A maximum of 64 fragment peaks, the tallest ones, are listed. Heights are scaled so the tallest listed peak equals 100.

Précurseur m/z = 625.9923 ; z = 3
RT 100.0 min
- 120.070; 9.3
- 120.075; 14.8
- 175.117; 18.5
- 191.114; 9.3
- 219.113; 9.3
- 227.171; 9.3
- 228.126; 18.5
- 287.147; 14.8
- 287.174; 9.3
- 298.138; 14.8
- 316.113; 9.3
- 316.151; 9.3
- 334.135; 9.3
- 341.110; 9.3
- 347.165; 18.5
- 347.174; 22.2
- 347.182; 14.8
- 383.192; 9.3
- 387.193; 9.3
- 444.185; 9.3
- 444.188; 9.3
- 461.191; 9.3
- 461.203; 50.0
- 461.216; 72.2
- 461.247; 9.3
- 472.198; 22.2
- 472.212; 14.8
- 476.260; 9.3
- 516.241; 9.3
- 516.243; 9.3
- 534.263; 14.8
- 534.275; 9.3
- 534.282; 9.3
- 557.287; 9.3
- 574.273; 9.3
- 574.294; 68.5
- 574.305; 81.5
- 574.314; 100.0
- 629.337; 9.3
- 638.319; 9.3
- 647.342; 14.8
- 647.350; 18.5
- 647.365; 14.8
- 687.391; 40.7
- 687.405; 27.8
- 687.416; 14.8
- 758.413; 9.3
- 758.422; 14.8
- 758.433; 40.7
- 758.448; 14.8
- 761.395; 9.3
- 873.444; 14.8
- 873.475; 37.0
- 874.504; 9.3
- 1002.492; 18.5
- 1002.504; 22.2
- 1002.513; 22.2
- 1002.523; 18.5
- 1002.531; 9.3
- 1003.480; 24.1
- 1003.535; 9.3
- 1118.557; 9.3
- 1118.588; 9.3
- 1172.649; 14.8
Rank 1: AFDSLIGGIEDALINGDR, probability 0.99
Mods: none | Precursor error: +9.4 ppm | Explained intensity: 33% | Protein match: Uncharacterized protein (CHLRE_06g285401v5, A0A2K3DPX1) | Organism: Chlamydomonas reinhardtii | Residues whose order the peaks leave open: A1-F2, S4-L5, G16-D17
What each peak is:
- 120.070; 9.3 none
- 120.075; 14.8 none
- 175.117; 18.5 y1
- 191.114; 9.3 a2
- 219.113; 9.3 b2
- 227.171; 9.3 none
- 228.126; 18.5 none
- 287.147; 14.8 none
- 287.174; 9.3 none
- 298.138; 14.8 DSL-H2O internal
- 316.113; 9.3 EDA internal
- 316.151; 9.3 DSL internal
- 334.135; 9.3 b3
- 341.110; 9.3 none
- 347.165; 18.5 y3
- 347.174; 22.2 none
- 347.182; 14.8 none
- 383.192; 9.3 none
- 387.193; 9.3 none
- 444.185; 9.3 y4-NH3
- 444.188; 9.3 none
- 461.191; 9.3 none
- 461.203; 50.0 none
- 461.216; 72.2 y4
- 461.247; 9.3 none
- 472.198; 22.2 none
- 472.212; 14.8 none
- 476.260; 9.3 none
- 516.241; 9.3 none
- 516.243; 9.3 b5-H2O
- 534.263; 14.8 b5
- 534.275; 9.3 none
- 534.282; 9.3 none
- 557.287; 9.3 none
- 574.273; 9.3 none
- 574.294; 68.5 y5
- 574.305; 81.5 none
- 574.314; 100.0 none
- 629.337; 9.3 b6-H2O
- 638.319; 9.3 none
- 647.342; 14.8 b6
- 647.350; 18.5 none
- 647.365; 14.8 none
- 687.391; 40.7 y6
- 687.405; 27.8 none
- 687.416; 14.8 none
- 758.413; 9.3 y7
- 758.422; 14.8 none
- 758.433; 40.7 none
- 758.448; 14.8 none
- 761.395; 9.3 b8
- 873.444; 14.8 y8
- 873.475; 37.0 none
- 874.504; 9.3 none
- 1002.492; 18.5 y9
- 1002.504; 22.2 none
- 1002.513; 22.2 none
- 1002.523; 18.5 none
- 1002.531; 9.3 none
- 1003.480; 24.1 none
- 1003.535; 9.3 none
- 1118.557; 9.3 b11
- 1118.588; 9.3 none
- 1172.649; 14.8 none

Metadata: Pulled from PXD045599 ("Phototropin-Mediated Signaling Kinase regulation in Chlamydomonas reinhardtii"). This one is from Chlamydomonas reinhardtii. The enzyme used for digestion was trypsin. MS/MS acquired on TripleTOF 5600.